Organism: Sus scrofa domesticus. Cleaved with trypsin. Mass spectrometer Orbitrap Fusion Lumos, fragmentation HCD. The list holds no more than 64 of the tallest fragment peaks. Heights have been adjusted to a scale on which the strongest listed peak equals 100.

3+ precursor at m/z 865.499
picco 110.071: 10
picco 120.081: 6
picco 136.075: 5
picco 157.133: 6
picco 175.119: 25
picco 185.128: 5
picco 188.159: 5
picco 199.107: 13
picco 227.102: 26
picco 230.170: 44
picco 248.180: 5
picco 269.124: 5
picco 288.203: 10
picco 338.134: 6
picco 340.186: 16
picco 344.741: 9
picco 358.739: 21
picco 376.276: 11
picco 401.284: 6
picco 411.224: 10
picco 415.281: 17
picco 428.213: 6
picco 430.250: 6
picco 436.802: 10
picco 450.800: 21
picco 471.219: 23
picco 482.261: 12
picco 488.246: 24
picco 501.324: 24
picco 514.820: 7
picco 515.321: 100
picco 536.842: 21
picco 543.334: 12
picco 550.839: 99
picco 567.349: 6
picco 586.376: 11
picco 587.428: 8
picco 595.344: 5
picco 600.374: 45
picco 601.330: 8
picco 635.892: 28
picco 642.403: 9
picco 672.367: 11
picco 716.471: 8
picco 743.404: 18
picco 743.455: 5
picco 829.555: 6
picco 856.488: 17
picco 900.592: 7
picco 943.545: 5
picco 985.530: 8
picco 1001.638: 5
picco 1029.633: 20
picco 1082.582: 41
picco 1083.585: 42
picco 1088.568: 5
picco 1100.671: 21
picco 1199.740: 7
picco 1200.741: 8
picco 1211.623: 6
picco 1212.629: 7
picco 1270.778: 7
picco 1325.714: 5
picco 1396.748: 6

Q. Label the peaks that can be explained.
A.
  175.119 y1 +R
  488.246 y4 +PSE
  601.330 y5 +L
  672.367 y6 +A
  743.404 y7 +A
  856.488 y8 +L
  985.530 y9 +E
  1082.582 y10 +P
  1211.623 y11 +E
  587.428 b1 +[TMT6plex]-K[TMT6plex]
  716.471 b2 +E
  358.739 b2++
  829.555 b3 +L
  415.281 b3++
  900.592 b4 +A
  450.800 b4++
  1029.633 b5 +E
  515.321 b5++
  1100.671 b6 +A
  550.839 b6++
  1199.740 b7 +V
  600.374 b7++
  1270.778 b8 +A
  635.892 b8++
  471.219 y4-NH3
  1001.638 a5
  157.133 LA-CO internal
  185.128 LA internal
  199.107 EP-CO internal
  227.102 EP internal
  340.186 LEP internal
  411.224 ALEP internal
  482.261 PELAA internal
  595.344 PELAAL internal
  230.170 tag ion
  1083.585 y10 iso1
  1200.741 b7 iso1
  1212.629 y11 iso1

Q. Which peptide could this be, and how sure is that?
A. [TMT6plex]-K[TMT6plex]ELAEAVALEPELAALPSER (confidence 99%)

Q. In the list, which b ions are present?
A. b1, b2, b3, b4, b5, b6, b7 and b8.

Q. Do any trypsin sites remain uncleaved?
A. 1 found, after K1.

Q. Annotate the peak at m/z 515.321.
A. The peak at m/z 515.321 is b5++: the first 5 residues (KELAE), charge 2+.